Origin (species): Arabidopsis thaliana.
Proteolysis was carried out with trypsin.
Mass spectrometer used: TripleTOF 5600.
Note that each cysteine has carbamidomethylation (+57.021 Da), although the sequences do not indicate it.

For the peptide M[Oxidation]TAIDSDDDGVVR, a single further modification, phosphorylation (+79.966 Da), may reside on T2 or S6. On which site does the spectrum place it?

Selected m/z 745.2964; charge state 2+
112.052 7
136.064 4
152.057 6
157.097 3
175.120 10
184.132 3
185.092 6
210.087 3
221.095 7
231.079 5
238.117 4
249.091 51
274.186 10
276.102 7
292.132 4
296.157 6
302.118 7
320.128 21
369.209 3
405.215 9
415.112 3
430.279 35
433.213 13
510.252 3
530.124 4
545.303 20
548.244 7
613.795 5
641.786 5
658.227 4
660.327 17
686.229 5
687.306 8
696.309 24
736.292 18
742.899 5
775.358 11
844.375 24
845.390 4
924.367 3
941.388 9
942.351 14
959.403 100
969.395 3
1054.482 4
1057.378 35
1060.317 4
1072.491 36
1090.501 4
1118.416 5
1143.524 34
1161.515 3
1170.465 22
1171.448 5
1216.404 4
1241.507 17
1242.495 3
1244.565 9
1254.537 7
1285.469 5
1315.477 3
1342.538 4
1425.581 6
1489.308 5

Modification site S6, peptide M[Oxidation]TAIDS[Phospho]DDDGVVR. Judged by b2 at 249.091, y9 at 1057.378 and y10 at 1170.465, the fit is to S6 and not to T2.

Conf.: 99%
Peak assignments:
959.403,y9-H3PO4
249.091,b2
1072.491,y10-H3PO4
430.279,y4
1057.378,y9
1143.524,y11-H3PO4
844.375,y8-H3PO4
696.309,precursor-H3PO4++
1170.465,y10
320.128,b3
545.303,y5
736.292,precursor-H2O++
660.327,y6
1241.507,y11
942.351,y8
433.213,b4
775.358,y7
274.186,y2
175.120,y1
1244.565,y12-H3PO4
405.215,a4
221.095,a2
302.118,b3-H2O
548.244,b5
185.092,b2-CH4SO
231.079,b2-H2O
1118.416,b11-H3PO4
1216.404,b11
1342.538,y12
292.132,a3
1060.317,b9
157.097,int GV
1315.477,b12